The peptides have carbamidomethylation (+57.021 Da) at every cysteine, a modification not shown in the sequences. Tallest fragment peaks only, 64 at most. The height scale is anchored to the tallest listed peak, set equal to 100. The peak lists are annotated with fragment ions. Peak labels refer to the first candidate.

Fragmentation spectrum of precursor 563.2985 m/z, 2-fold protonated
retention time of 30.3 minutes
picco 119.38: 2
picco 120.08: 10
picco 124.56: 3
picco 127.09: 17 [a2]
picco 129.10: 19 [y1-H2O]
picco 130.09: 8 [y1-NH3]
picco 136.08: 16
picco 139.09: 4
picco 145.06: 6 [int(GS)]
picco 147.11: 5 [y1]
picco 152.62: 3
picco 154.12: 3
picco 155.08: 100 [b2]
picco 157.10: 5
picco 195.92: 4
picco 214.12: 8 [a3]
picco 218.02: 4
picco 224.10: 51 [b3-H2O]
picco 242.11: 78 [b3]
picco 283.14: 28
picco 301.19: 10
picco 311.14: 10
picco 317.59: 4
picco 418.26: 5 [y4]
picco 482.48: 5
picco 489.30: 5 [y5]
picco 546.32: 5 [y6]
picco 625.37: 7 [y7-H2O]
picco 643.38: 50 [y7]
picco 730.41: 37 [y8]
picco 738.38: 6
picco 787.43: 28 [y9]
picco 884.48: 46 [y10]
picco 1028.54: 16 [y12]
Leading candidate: PGSPGSPGATGLK
Confidence: 0.99
Other possibilities: -
Molecular formula: C48H80N14O17; Monoisotopic mass: 1124.5826 Da; Precursor error: -0.1 ppm; Share of listed intensity explained: 81%; Bonds covered: 10 of 12; From protein: Macrophage receptor MARCO (MARCO, Q9UEW3); Residues: 336-348; Species: Homo sapiens; Precursor neutral mass: 1124.582 Da; Order not fixed by the main ion series: T10-L12

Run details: Taxonomy: Homo sapiens. Fragmentation by HCD.